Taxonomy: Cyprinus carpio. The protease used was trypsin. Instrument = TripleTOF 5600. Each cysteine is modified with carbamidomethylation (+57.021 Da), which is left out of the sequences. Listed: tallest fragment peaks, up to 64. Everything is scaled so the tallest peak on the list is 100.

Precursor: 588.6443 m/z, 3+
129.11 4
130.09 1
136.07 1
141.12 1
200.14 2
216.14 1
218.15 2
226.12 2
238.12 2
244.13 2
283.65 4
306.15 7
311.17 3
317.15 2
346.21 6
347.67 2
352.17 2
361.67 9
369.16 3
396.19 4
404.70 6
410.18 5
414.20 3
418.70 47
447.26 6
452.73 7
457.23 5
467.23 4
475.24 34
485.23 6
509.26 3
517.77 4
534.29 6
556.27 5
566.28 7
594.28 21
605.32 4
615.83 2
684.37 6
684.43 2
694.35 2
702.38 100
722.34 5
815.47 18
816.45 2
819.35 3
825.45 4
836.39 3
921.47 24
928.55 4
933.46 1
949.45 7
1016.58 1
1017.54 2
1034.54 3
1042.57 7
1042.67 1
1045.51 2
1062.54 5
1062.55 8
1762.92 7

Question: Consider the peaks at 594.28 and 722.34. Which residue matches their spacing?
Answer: The match is glutamine (Q): gap 128.06, residue mass 128.06.

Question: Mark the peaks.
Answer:
- 130.09: y1-NH3
- 200.14: y2-H2O
- 218.15: y2
- 317.15: ASTG internal
- 346.21: y4
- 361.67: b7^2
- 410.18: b8-NH3^2
- 414.20: PASTG internal
- 418.70: b8^2
- 447.26: y5
- 475.24: b9^2
- 534.29: y6
- 594.28: b6
- 605.32: y7
- 684.37: y8-H2O
- 702.38: y8
- 722.34: b7
- 815.47: y9
- 819.35: b8-NH3
- 921.47: a9
- 928.55: y10
- 949.45: b9
- 1042.57: y11
- 1045.51: b10-NH3
- 1062.54: b10

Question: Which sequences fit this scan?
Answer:
  DGRGAHQNIIPASTGAAK - near certain

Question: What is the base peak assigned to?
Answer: The annotation at m/z 702.38 is y8, which stands for the last 8 residues (PASTGAAK), charge 1+.